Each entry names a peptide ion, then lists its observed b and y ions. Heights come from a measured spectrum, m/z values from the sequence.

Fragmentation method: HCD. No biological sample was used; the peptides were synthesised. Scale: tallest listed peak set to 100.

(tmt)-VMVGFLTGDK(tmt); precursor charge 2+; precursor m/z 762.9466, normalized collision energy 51
329.239	100	b1
376.276	29	y1
460.279	58	b2
491.303	2	y2
548.324	6	y3
559.348	15	b3
616.369	23	b4
649.372	6	y4
762.456	2	y5
763.437	5	b5
966.546	1	y7

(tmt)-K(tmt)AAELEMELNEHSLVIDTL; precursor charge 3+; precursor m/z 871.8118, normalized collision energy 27
132.102	2	y1
233.150	12	y2
348.177	4	y3
365.255	2	b3^2
429.776	7	b4^2
461.261	4	y4
486.318	4	b5^2
550.839	10	b6^2
560.329	4	y5
587.428	2	b1
616.360	6	b7^2
680.881	15	b8^2
737.423	9	b9^2
794.444	100	b10^2
858.966	23	b11^2
927.495	9	b12^2
971.011	7	b13^2
1027.553	10	b14^2
1077.088	27	b15^2
1133.630	10	b16^2
1191.143	9	b17^2

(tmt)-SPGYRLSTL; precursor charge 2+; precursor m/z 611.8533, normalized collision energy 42
132.102	13	y1
233.150	22	y2
317.202	100	b1
395.724	39	b5^2
452.266	4	b6^2
471.276	83	b3
495.782	9	b7^2
546.306	16	b8^2
589.367	7	y5
634.340	45	b4
752.430	3	y6
809.452	10	y7
906.504	71	y8

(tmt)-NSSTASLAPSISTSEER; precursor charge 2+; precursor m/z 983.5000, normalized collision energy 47
175.119	100	y1
304.162	62	y2
344.213	78	b1
431.245	40	b2
433.204	6	y3
518.277	35	b3
520.236	8	y4
619.325	36	b4
621.284	5	y5
674.341	1	y13^2
690.362	34	b5
708.316	5	y6
777.394	44	b6
821.400	2	y7
890.478	10	b7
908.432	1	y8
961.515	7	b8
1005.485	5	y9
1076.522	2	y10
1347.675	1	y13

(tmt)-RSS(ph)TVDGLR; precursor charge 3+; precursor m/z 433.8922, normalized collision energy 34
175.119	57	y1
193.639	16	b1^2
230.629	1	y4^2
237.155	14	b2^2
288.203	5	y2
320.654	8	b3^2
345.224	100	y3
460.251	72	y4
473.303	3	b2
478.226	13	b6^2
506.737	14	b7^2
559.320	21	y5
660.367	24	y6

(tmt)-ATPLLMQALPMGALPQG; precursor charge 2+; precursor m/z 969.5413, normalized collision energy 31
204.098	12	y2
301.151	100	y3
402.255	9	b2
414.235	11	y4
612.392	10	b4
725.476	26	b5
770.387	12	y8
856.516	15	b6
984.575	14	b7
1055.612	42	b8
1168.696	91	b9
1396.789	4	b11
1524.848	7	b13
1637.932	9	b14

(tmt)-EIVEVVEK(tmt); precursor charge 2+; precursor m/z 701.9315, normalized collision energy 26
359.213	100	b1
376.276	91	y1
472.297	94	b2
505.318	62	y2
571.365	77	b3
604.387	77	y3
700.408	79	b4
703.455	64	y4
799.476	65	b5
832.498	73	y5
898.545	48	b6
931.566	80	y6
1027.587	52	b7
1044.650	62	y7

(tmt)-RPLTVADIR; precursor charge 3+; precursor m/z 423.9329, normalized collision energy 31
175.119	11	y1
193.639	1	b1^2
288.203	76	y2
349.232	2	b4^2
386.271	1	b1
398.766	3	b5^2
403.230	1	y3
434.284	5	b6^2
474.267	3	y4
491.798	100	b7^2
573.336	3	y5
674.383	2	y6
884.520	1	y8

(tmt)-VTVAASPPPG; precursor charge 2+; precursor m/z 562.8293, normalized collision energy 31
173.092	18	y2
270.145	71	y3
329.239	7	b1
367.198	100	y4
430.286	4	b2
454.230	2	y5
529.355	17	b3
600.392	24	b4
671.429	43	b5
758.461	87	b6
855.514	4	b7

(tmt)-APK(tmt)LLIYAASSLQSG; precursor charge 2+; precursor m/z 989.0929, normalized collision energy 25
291.130	14	y3
301.207	17	b1
404.214	5	y4
491.246	4	y5
578.278	6	y6
629.420	15	b7^2
649.315	5	y7
664.939	17	b8^2
700.458	29	b9^2
720.352	4	y8
743.974	34	b10^2
787.490	35	b11^2
844.032	32	b12^2
883.416	7	y9
908.061	100	b13^2
951.577	36	b14^2
1094.770	16	b6
1257.833	7	b7
1328.871	9	b8
1399.908	8	b9
1486.940	4	b10

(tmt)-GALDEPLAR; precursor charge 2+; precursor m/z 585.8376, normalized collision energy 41
175.119	52	y1
246.156	6	y2
287.192	9	b1
358.229	19	b2
359.240	4	y3
456.293	60	y4
471.313	14	b3
585.336	40	y5
586.340	100	b4
700.362	3	y6
715.382	62	b5
812.435	5	b6
813.446	4	y7
884.484	2	y8
925.519	4	b7